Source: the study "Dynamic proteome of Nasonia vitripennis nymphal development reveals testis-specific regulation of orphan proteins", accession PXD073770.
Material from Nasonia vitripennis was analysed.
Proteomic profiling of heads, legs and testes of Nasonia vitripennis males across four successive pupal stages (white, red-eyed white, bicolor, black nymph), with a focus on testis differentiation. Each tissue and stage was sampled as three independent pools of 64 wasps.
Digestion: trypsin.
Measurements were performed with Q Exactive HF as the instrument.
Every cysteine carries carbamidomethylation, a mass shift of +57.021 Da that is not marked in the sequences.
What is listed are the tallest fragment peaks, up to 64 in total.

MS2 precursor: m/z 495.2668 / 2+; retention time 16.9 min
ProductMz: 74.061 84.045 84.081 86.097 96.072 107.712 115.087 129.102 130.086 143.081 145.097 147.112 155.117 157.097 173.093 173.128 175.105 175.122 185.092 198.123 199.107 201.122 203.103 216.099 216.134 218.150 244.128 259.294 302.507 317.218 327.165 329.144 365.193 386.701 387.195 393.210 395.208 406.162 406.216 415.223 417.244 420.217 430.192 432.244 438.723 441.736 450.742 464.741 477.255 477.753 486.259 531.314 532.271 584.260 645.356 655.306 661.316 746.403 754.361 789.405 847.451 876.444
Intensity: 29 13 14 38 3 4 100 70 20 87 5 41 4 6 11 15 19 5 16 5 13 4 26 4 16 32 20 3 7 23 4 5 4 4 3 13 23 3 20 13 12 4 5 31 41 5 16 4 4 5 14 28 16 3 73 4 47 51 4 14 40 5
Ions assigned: 147.112 (y1+) | 218.150 (y2+) | 317.218 (y3+) | 432.244 (y4+) | 531.314 (y5+) | 645.356 (y6+) | 746.403 (y7+) | 847.451 (y8+) | 143.081 (b2+) | 244.128 (b3+) | 129.102 (y1-H2O+) | 130.086 (y1-NH3+) | 201.122 (y2-NH3+) | 365.193 (y7-NH3++) | 450.742 (y9-H2O++) | 327.165 (b4-H2O+) | 655.306 (b7-H2O+) | 115.087 (a2+) | 216.134 (a3+) | 486.259 (parent-H2O++) | 145.097 (internal-AT-CO) | 173.093 (internal-AT) | 185.092 (internal-TT-H2O) | 203.103 (internal-TT) | 216.099 (internal-TN) | 329.144 (internal-NVD) | 430.192 (internal-TNVD) | 74.061 (immonium T) | 84.081 (immonium K-NH3)
Best hit: AATTNVDVAK
Confidence: high
PTMs: none | Chemical formula: C41H72N12O16 | Explained intensity: 68% | Backbone bonds with an ion: 8 of 9 | Species: Nasonia vitripennis | Observed mass: 988.519 Da